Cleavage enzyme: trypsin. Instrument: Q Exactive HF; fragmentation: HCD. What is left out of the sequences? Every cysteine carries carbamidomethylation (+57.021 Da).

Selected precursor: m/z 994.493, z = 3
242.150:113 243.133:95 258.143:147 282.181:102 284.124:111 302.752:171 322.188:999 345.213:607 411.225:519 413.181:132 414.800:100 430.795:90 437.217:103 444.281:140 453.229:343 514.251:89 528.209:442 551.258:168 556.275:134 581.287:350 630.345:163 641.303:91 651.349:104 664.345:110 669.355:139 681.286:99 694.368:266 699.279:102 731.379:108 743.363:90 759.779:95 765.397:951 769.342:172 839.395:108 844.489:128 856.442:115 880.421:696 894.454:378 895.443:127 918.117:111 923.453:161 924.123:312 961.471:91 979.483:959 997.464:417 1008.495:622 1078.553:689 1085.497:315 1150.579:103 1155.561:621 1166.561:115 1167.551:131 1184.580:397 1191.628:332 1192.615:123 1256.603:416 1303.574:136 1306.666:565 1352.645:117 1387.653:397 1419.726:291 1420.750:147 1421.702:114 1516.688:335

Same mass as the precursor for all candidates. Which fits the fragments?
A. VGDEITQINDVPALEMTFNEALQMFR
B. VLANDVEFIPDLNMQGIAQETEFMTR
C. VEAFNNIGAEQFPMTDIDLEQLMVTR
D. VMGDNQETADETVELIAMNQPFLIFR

A fits best. Matched b and y ions by option: 14 for A, 0 for B, 0 for C and 1 for D.

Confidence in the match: fairly confident, 90%
Peak assignments: 322.19 is y2; 1008.50 is y8; 1155.56 is y9; 411.23 is internal PALE; 1256.60 is y10; 1184.58 is b11; 1387.65 is y11; 894.45 is y7; 581.29 is y4; 453.23 is y3; 1516.69 is y12; 694.37 is y5; 1167.55 is b11-NH3; 1166.56 is b11-H2O; 856.44 is b8; 242.15 is internal QI; 282.18 is internal PAL; 243.13 is internal EI; 743.36 is b7; 514.25 is b5